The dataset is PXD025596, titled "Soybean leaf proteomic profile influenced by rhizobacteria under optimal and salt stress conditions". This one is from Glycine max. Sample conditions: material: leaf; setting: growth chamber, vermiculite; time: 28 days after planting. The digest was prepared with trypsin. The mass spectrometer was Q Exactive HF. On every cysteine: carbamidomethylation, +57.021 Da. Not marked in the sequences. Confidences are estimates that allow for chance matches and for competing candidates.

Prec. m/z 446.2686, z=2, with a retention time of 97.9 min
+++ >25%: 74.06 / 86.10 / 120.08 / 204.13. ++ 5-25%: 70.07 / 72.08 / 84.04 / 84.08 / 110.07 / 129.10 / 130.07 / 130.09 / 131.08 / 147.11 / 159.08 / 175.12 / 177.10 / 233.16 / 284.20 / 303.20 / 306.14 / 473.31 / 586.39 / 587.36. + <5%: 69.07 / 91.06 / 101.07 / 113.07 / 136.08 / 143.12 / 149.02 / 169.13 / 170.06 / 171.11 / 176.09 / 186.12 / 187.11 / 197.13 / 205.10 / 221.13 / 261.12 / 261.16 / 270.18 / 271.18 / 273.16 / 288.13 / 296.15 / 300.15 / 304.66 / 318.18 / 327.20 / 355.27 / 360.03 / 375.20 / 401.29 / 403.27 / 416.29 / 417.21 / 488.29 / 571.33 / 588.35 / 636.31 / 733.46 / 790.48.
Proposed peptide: TGFLGLVGK (confidence 99%)
Calculated mass: 890.5226 Da | Matched intensity: 82% | Bonds covered: 8 of 8 | Observed mass: 890.523 Da
Peak assignments:
| m/z | ion |
|---|---|
| 147.11 | y1 |
| 204.13 | y2 |
| 303.20 | y3 |
| 416.29 | y4 |
| 473.31 | y5 |
| 586.39 | y6 |
| 733.46 | y7 |
| 790.48 | y8 |
| 159.08 | b2 |
| 306.14 | b3 |
| 129.10 | y1-H2O |
| 130.09 | y1-NH3 |
| 186.12 | y2-H2O |
| 187.11 | y2-NH3 |
| 288.13 | b3-H2O |
| 74.06 | a1 |
| 131.08 | a2 |
| 143.12 | int(LG-CO) |
| 171.11 | int(LG) |
| 177.10 | int(GF-CO) |
| 205.10 | int(GF) |
| 233.16 | int(FL-CO) |
| 261.16 | int(FL) |
| 270.18 | int(GLV) |
| 284.20 | int(LGL) |
| 318.18 | int(GFL) |
| 327.20 | int(GLVG) |
| 375.20 | int(GFLG) |
| 72.08 | immonium V |
| 84.08 | immonium K-NH3 |
| 86.10 | immonium L/I |
| 120.08 | immonium F |